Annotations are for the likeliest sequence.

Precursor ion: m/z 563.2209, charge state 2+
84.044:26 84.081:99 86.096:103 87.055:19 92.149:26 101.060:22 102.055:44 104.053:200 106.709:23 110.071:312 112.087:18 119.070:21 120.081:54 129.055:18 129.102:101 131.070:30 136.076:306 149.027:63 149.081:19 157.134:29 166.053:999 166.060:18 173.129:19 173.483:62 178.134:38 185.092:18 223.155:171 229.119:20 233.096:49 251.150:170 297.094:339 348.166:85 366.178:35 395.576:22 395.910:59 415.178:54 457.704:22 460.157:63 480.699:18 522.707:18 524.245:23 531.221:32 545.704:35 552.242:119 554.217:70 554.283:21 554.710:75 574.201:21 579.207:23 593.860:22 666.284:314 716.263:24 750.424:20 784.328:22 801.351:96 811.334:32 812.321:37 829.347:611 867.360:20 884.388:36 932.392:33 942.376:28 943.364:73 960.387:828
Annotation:
- y1 +M(+15.99), 166.053
- y2 +M, 297.094
- y3 +Y, 460.157
- y4 +N, 574.201
- b2 +HL, 251.150
- b3 +D, 366.178
- b5 +GE, 552.242
- b6 +N, 666.284
- b7 +Y, 829.347
- b7(2+), 415.178
- b8 +M, 960.387
- b8(2+), 480.699
- y2-64, 233.096
- b3-18, 348.166
- b7-18, 811.334
- b7-17, 812.321
- b8-18, 942.376
- b8-17, 943.364
- a2, 223.155
- a5, 524.245
- a7, 801.351
- a8, 932.392
- p-64(2+), 531.221
- p-18(2+), 554.217
- p-17(2+), 554.710
- int. LD, 229.119
- imm. E-18, 84.044
- imm. L/I, 86.096
- imm. N, 87.055
- imm. E, 102.055
- imm. M, 104.053
- imm. H, 110.071
- imm. Y, 136.076
Rank 1: HLDGENYMM(+15.99)
How sure: very high
Modifications: oxidation on M9
Explained intensity: 84%
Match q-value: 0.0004
Order taken from the database: H1-L2, G4-E5

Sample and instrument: Sample source (organism): Homo sapiens. Conditions of this sample: run type: fraction series; strain: SK-N-MC expressing HLA-A*02:01; material: cells; health: Ewing sarcoma; treatment: interferon gamma; dose: 100 IU/mL; time: 24 h; extract: HLA class I peptides (bb7.2 immunoprecipitation); fraction: 7. A protease was not used on the sample before the peptides were measured. Instrument = Orbitrap Fusion; fragmentation = HCD.